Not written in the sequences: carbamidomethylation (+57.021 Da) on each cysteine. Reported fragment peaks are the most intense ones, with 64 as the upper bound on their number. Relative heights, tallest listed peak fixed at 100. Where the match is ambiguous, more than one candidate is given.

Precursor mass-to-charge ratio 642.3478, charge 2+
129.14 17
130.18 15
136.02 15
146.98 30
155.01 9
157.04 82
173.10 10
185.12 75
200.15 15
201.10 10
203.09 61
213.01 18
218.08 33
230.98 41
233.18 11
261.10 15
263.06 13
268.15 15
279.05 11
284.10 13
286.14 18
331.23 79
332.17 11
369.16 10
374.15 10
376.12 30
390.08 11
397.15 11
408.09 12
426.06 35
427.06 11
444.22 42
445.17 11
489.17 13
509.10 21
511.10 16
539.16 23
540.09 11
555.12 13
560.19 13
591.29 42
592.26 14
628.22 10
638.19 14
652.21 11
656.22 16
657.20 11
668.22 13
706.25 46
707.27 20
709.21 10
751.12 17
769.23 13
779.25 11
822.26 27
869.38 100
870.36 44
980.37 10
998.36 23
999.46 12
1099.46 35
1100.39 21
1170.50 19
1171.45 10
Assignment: LATEYDFILAK
Probability correct: 99%
Lower-ranked matches: n/a
Modified residues: none
Monoisotopic mass: 1282.6809 Da
Mass error: +0.1 ppm
Intensity explained: 59%
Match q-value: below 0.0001
From protein: Thioredoxin domain (Tery_2864, Q110N7)
Organism: Trichodesmium erythraeum
Peak annotations: 869.38 -> y7, 157.04 -> a2, 331.23 -> y3, 185.12 -> b2, 706.25 -> y6, 870.36 -> y7 isotope, 444.22 -> y4, 591.29 -> y5, 1099.46 -> y9, 218.08 -> y2, 146.98 -> y1, 822.26 -> b7-H2O, 998.36 -> y8, 1100.39 -> y9 isotope, 707.27 -> y6 isotope, 1170.50 -> y10, 286.14 -> b3, 268.15 -> b3-H2O, 136.02 -> imm(Y), 200.15 -> y2-H2O, 592.26 -> y5 isotope, 560.19 -> b5-H2O, 999.46 -> y8 isotope, 397.15 -> b4-H2O, 445.17 -> y4 isotope, 1171.45 -> y10 isotope, 980.37 -> y8-H2O

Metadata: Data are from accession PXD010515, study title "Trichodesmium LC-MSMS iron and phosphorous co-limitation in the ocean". Sample from Trichodesmium erythraeum IMS101. Sample conditions: strain: IMS101. The proteins had been digested by trypsin. Data acquired on Orbitrap Fusion. Fragment masses are of low resolution, good to about 0.5 m/z.